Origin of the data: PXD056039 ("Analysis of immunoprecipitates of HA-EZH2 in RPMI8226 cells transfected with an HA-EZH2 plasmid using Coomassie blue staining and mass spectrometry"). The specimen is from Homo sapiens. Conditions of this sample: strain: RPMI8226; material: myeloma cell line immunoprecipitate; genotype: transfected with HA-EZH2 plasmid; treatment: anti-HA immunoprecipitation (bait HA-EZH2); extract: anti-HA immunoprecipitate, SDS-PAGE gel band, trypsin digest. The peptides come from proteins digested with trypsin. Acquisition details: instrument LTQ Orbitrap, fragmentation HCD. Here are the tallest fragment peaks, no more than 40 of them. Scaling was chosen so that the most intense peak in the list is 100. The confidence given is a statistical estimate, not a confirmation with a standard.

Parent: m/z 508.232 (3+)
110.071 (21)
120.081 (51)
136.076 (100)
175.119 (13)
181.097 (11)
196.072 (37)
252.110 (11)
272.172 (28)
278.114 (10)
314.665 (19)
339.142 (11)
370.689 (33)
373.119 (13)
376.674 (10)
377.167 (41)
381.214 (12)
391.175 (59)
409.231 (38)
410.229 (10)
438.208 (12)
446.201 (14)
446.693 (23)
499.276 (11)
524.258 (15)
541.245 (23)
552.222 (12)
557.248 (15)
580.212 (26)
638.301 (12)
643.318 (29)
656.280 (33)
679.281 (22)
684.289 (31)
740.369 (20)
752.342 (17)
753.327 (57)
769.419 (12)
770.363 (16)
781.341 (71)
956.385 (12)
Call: FANHSVNPN[Deamidated]C[Carbamidomethyl]YAK
Estimated confidence: 0.55
Assignments: 381.214 -> y3+ +YAK, 541.245 -> y4+ +C[Carbamidomethyl], 656.280 -> y5+ +N[Deamidated], 753.327 -> y6+ +P, 377.167 -> y6++, 557.248 -> b5+, 770.363 -> b7+ +VN, 638.301 -> b6-H2O+, 752.342 -> b7-H2O+, 376.674 -> b7-H2O++, 252.110 -> int NH, 339.142 -> int NHS, 373.119 -> int PN[Deamidated]C[Carbamidomethyl], 438.208 -> int NHSV, 110.071 -> imm H, 120.081 -> imm F, 136.076 -> imm Y